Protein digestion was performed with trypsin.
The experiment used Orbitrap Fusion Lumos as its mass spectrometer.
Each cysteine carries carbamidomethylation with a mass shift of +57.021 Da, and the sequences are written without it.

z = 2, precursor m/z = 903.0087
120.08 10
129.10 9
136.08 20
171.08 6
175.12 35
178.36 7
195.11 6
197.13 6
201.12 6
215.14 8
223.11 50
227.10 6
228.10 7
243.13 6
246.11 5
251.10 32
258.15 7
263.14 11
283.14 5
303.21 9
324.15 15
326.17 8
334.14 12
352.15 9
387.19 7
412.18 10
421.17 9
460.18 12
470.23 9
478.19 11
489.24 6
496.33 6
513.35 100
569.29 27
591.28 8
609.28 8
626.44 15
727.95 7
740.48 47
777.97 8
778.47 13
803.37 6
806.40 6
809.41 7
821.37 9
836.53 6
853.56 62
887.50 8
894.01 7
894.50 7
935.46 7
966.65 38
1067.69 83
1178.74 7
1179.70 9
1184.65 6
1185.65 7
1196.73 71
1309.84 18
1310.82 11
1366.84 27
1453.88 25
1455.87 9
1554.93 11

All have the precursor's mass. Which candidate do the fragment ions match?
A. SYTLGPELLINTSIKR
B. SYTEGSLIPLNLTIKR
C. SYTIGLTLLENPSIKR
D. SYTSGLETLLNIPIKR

Option D, SYTSGLETLLNIPIKR.

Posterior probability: 0.99
Fragment ions:
136.08,Imm-Y
175.12,y1
197.13,internal-TL-H2O
215.14,internal-TL
223.11,a2
228.10,internal-TSG-H2O
243.13,internal-LE
246.11,internal-TSG
251.10,b2
258.15,internal-SGL
303.21,y2
324.15,a3
334.14,b3-H2O
352.15,b3
387.19,internal-SGLE
421.17,b4-H2O
478.19,b5-H2O
496.33,y4-NH3
513.35,y4
591.28,b6-H2O
609.28,b6
626.44,y5
740.48,y6
777.97,y14 2+
778.47,y14 2+ M+1
821.37,b8-H2O
836.53,y7-NH3
853.56,y7
894.01,prec-H2O 2+
894.50,prec-NH3 2+
966.65,y8
1067.69,y9
1178.74,y10-H2O
1179.70,y10-NH3
1196.73,y10
1309.84,y11
1366.84,y12
1453.88,y13
1554.93,y14